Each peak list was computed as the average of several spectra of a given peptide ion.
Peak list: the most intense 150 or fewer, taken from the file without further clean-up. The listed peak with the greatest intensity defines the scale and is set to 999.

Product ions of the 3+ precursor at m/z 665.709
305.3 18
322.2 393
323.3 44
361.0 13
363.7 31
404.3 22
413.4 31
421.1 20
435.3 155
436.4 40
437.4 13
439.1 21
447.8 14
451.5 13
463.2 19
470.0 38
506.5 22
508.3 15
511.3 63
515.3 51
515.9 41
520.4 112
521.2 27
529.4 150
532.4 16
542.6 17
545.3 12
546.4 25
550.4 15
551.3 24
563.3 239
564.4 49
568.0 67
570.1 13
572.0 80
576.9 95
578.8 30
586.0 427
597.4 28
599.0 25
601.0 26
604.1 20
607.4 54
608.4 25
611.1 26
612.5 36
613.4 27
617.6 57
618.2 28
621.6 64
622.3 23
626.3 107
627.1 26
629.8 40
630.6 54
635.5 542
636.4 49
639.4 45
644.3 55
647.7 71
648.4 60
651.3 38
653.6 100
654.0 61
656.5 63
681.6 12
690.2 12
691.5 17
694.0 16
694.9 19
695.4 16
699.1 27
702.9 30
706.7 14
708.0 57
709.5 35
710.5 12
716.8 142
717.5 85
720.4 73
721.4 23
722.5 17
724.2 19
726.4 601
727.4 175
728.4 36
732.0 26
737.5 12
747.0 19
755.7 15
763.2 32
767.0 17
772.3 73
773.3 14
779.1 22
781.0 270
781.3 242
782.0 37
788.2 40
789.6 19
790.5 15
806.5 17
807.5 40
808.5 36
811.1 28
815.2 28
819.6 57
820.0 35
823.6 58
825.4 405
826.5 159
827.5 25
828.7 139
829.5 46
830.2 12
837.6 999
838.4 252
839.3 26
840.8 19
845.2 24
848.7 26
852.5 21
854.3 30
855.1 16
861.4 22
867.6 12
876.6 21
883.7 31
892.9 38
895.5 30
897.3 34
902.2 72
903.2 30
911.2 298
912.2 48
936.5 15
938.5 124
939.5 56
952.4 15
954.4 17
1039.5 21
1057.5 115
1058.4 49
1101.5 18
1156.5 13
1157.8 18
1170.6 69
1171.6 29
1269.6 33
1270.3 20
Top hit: TVISPITLLQCFFPLFR [very likely]
Mods: none | Formula: C97H151N21O22S | Matched intensity: 37% | Source protein: Protein sda1 (sda1, Q10342) | Residues: 112-128 | Order not fixed by the main ion series: T1-L8, Q10-C11, F12-P14
Marked peaks: 322.2 -> y2+ | 435.3 -> y3+ | 436.4 -> y3+ iso1 | 529.4 -> y8++ | 586.0 -> y9++ | 781.0 -> b14++ | 825.4 -> b8+ | 826.5 -> y6+ | 827.5 -> y6+ iso1 | 828.7 -> b15-H2O++ | 837.6 -> b15++ | 911.2 -> b16++ | 938.5 -> b9+ or y16-H2O++ | 1057.5 -> y8+ | 1058.4 -> y8+ iso1 | 1170.6 -> y9+ | 1171.6 -> y9+ iso1

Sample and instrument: The sample analysed here came from Schizosaccharomyces pombe. The spectra were recorded with CID fragmentation. MS2 resolution: low (0.5 m/z tolerance).